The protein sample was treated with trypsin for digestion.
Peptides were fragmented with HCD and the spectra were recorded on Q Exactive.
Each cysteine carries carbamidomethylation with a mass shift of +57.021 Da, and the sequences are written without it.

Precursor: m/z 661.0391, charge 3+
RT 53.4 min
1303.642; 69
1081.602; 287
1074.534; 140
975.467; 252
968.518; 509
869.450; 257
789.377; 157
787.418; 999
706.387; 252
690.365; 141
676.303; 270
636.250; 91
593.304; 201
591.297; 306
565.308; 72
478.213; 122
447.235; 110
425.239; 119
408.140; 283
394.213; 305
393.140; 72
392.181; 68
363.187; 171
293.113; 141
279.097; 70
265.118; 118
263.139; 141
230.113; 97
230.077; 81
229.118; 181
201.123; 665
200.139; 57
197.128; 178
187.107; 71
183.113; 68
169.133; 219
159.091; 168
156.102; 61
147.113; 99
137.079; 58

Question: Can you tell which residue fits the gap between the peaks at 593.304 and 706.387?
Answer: A difference of 113.083 is observed; it matches leucine or isoleucine (L/I), residue mass 113.084.

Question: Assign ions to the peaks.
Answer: {"147.113": "y1 +K", "363.187": "y3 +SE", "478.213": "y4 +D", "591.297": "y5 +L", "690.365": "y6 +V", "787.418": "y7 +P", "394.213": "y7(2+)", "229.118": "b2 +DL", "593.304": "b5 +LNH", "706.387": "b6 +I", "869.450": "b7 +Y", "968.518": "b8 +V", "1081.602": "b9 +L", "201.123": "a2", "565.308": "a5", "169.133": "PV-28 internal", "197.128": "PV internal", "263.139": "YV internal", "425.239": "PVLD internal"}

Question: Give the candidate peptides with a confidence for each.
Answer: DLLNHIYVLIPVLDSEK
Confidence: confident, 99%

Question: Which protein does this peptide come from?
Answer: Small RNA 2'-O-methyltransferase (Cthe_2767, A3DJ37, Acetivibrio thermocellus), residues 177 to 193.

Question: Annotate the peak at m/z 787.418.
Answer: That peak, m/z 787.418, is y7: the last 7 residues (PVLDSEK), charge 1+.